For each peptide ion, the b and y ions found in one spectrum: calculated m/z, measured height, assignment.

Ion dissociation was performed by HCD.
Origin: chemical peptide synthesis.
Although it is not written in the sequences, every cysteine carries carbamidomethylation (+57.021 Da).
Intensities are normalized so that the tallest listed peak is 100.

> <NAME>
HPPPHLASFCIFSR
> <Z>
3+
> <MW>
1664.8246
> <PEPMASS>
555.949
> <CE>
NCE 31
716.364   100 y12 2+, 283.645   94 b5 2+, 987.472   82 y8, 916.435   80 y7, 764.890   70 y13 2+, 682.334   48 y5, 566.283   47 b5, 340.187   44 b6 2+
429.224   42 b4, 235.119   40 b2, 829.403   29 y6, 409.219   27 y3, 375.706   26 b7 2+, 522.303   25 y4, 667.837   23 y11 2+, 1100.556   23 y9
619.311   22 y10 2+, 419.222   14 b8 2+, 1334.667   13 y11, 175.119   10 y1, 262.151   10 y2, 332.172   8 b3, 415.205   5 y6 2+, 1237.615   5 y10
572.771   4 b10 2+, 215.116   2 b4 2+, 261.655   2 y4 2+, 679.367   2 b6, 750.405   2 b7, 629.313   1 b11 2+, 984.505   1 b9, 1431.720   1 y12
$$$$

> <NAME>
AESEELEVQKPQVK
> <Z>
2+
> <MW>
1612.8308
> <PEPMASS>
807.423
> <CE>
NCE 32
471.293   100 y4, 826.515   63 y7, 955.557   58 y8, 1068.641   42 y9, 201.087   39 b2, 707.383   29 y12 2+, 599.388   28 y5, 1197.684   27 y10
727.446   19 y6, 417.162   16 b4, 546.204   14 b5, 1413.758   14 y12, 147.113   12 y1, 288.119   12 b3
$$$$

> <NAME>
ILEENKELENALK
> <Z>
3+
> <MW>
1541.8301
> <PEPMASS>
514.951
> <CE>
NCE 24
658.838   100 y11 2+, 715.380   58 y12 2+, 227.175   15 b2, 594.317   7 y10 2+, 529.796   4 y9 2+, 574.320   3 y5, 687.404   3 y6, 147.113   2 y1
445.277   2 y4, 816.446   2 y7
$$$$

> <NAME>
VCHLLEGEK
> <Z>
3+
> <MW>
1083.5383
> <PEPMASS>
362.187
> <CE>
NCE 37
147.113   100 y1, 397.165   80 b3, 333.177   79 y3, 462.219   39 y4, 575.304   31 y5, 688.388   29 y6, 276.155   16 y2, 413.227   14 y7 2+
510.249   8 b4, 260.106   4 b2, 199.086   3 b3 2+, 825.446   2 y7, 623.333   1 b5
$$$$

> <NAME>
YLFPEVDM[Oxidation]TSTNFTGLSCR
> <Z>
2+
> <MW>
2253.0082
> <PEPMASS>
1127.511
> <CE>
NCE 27
915.904   100 y16 2+, 989.438   40 y17 2+, 277.155   23 b2, 1505.636   14 y13, 422.182   12 y3, 592.287   11 y5, 1142.526   11 y10, 1830.800   11 y16
693.335   10 y6, 1243.574   9 y11, 840.403   7 y7, 954.446   7 y8, 1390.609   7 y12, 1055.494   6 y9, 1604.704   6 y14, 424.223   4 b3
335.150   3 y2, 749.387   3 b6, 175.119   2 y1, 535.266   2 y4, 650.318   2 b5, 1733.747   2 y15
$$$$

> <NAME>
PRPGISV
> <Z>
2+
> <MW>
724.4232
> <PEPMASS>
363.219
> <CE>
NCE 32
254.161   100 b2, 408.235   91 b4, 521.319   84 b5, 205.118   77 y2, 118.086   61 y1, 608.352   33 b6, 304.679   11 b6 2+, 472.277   7 y5
628.378   7 y6, 204.621   4 b4 2+, 261.163   4 b5 2+
$$$$

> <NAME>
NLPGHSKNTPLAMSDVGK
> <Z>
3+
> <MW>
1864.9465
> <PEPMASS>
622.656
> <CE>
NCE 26
819.917   100 y16 2+, 820.423   96 y8, 228.134   21 b2, 459.242   15 y9 2+, 917.476   15 y9, 707.339   13 y7, 303.203   11 y3, 636.302   6 y6
782.383   6 b15 2+, 204.134   4 y2, 325.187   4 b3, 475.246   4 b9 2+, 742.880   4 y14 2+, 771.391   4 y15 2+, 949.485   4 b9
$$$$

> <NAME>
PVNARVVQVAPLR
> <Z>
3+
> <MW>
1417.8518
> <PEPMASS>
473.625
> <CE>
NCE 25
611.873   100 y11 2+, 661.407   35 y12 2+, 432.756   14 b8 2+, 197.128   11 b2, 555.361   11 y5, 385.256   10 y3, 456.293   8 y4, 554.851   7 y10 2+
482.290   6 b9 2+, 368.727   4 b7 2+, 683.420   4 y6, 736.446   3 b7, 175.119   2 y1, 311.171   2 b3, 319.193   2 b6 2+, 517.809   2 b10 2+
519.333   2 y9 2+, 864.505   2 b8, 193.132   1 y3 2+, 269.658   1 b5 2+, 637.378   1 b6
$$$$

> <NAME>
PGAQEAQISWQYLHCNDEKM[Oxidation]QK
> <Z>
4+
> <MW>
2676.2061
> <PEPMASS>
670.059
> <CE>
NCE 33
682.315   100 b7, 483.220   81 b5, 941.914   78 y14 2+, 942.428   56 b16 2+, 554.257   52 b6, 354.177   48 b4, 898.398   48 y13 2+, 741.329   44 y11 2+
147.113   30 y1, 603.255   30 y9 2+, 795.400   30 b8, 805.359   30 y12 2+, 998.456   30 y15 2+, 659.798   26 y10 2+, 422.207   22 y3, 882.432   22 b9
1068.445   22 y8, 155.081   19 b2, 226.119   19 b3, 679.344   19 y5, 908.414   15 y7, 1205.504   15 y9, 275.171   11 y2, 537.241   7 y12 3+
550.302   7 y4, 1481.651   7 y11
$$$$

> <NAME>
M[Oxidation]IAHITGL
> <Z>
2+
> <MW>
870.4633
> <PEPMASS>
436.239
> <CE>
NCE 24
189.123   100 y2, 611.351   84 y6, 683.354   76 b6, 132.102   69 y1, 740.376   64 b7, 582.307   40 b5, 290.171   35 y3, 342.181   27 b6 2+
469.223   27 b4, 261.127   15 b2, 724.435   10 y7, 403.255   7 y4, 540.314   7 y5, 332.164   5 b3
$$$$

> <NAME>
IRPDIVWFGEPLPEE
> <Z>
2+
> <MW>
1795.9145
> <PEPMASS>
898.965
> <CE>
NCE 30
374.156   100 y3, 1423.773   25 b12, 1213.636   20 b10, 584.293   11 y5, 694.425   8 b6, 880.504   8 b7, 482.272   6 b4, 1027.572   6 b8
277.103   5 y2, 595.356   5 b5, 270.192   4 b2, 1084.594   3 b9, 487.240   2 y4, 542.801   1 b9 2+, 1310.689   1 b11
$$$$

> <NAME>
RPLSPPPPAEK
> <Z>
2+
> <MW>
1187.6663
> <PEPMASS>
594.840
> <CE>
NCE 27
1042.568   100 b10, 324.695   84 b6 2+, 913.525   83 b9, 147.113   71 y1, 373.221   56 b7 2+, 454.277   54 b4, 421.748   48 b8 2+, 457.266   41 b9 2+
735.404   40 y7, 541.298   37 y5, 648.383   34 b6, 1032.572   27 y10, 444.245   23 y4, 521.788   23 b10 2+, 638.351   19 y6, 745.436   19 b7
254.161   11 b2, 551.330   11 b5, 367.245   9 b3, 935.520   2 y9
$$$$

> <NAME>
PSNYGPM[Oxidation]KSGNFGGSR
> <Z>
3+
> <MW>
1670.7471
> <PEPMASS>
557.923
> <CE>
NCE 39
781.359   100 y8, 694.327   52 y7, 376.194   40 y4, 909.454   33 y9, 175.119   30 y1, 523.262   28 y5, 185.092   25 b2, 299.135   25 b3
577.275   13 y11 2+, 455.230   11 y9 2+, 519.220   10 b5, 605.785   8 y12 2+, 319.172   6 y3, 462.198   5 b4, 262.151   4 y2, 528.748   4 y10 2+
677.298   4 b13 2+, 687.317   4 y13 2+, 744.338   2 y14 2+, 787.854   2 y15 2+, 1056.489   2 y10, 1210.563   2 y12
$$$$